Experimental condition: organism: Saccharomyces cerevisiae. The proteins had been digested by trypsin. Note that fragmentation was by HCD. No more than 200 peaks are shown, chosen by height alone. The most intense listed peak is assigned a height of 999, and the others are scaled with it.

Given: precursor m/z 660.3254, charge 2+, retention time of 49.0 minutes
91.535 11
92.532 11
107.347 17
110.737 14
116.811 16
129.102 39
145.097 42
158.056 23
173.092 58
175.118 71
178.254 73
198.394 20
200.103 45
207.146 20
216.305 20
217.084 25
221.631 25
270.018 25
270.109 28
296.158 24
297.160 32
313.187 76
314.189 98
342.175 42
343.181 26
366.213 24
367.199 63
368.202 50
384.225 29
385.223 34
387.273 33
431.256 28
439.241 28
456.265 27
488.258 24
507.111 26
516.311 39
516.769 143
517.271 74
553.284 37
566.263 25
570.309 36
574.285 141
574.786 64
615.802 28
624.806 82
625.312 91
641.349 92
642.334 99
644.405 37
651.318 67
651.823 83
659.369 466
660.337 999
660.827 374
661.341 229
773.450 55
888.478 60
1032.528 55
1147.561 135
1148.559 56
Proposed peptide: ATDGSDEKEVLR
Chance of being right: 0.99
Formula: C53H90N16O23; Calculated monoisotopic mass: 1318.6365 Da; Mass error: -0.2 ppm; Matched intensity: 31%; Neutral mass: 1318.636 Da
Annotation:
- y1, 175.12
- y3, 387.27
- y4, 516.31
- y5, 644.41
- y6, 773.45
- y7, 888.48
- y8^2+, 488.26
- y9, 1032.53
- y9^2+, 516.77
- y10, 1147.56
- y10^2+, 574.29
- y11^2+, 624.81
- b2, 173.09
- y11-H2O^2+, 615.80
- b3-H2O, 270.11
- a2, 145.10
- precursor-H2O^2+, 651.32
- precursor-NH3^2+, 651.82
- internal TD, 217.08
- y9^2+ M+1, 517.27
- y10^2+ M+1, 574.79
- y11^2+ M+1, 625.31
- y10 M+1, 1148.56